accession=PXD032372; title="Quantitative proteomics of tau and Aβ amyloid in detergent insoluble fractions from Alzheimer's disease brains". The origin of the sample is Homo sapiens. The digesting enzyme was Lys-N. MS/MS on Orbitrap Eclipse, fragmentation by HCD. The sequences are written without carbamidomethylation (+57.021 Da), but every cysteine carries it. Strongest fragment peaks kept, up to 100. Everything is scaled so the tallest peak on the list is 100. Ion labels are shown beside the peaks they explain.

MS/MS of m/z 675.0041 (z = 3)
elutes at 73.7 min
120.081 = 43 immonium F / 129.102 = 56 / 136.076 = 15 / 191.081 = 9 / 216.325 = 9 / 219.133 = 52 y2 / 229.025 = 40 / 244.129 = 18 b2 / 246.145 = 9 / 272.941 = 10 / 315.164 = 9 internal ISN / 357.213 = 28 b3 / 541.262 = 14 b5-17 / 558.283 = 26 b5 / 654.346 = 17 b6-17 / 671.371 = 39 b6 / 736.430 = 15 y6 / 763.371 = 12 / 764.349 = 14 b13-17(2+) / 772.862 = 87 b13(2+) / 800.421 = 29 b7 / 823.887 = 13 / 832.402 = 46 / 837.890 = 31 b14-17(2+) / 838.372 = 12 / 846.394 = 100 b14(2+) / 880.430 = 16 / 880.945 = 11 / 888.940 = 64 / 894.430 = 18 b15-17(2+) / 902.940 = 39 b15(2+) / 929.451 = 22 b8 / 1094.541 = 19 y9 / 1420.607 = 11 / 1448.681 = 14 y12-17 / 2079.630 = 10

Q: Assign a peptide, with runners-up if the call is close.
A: KDISNLEENDETRFILS [99%]

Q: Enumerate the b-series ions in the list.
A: b2, b3, b5, b6, b7, b8, b13, b14 and b15.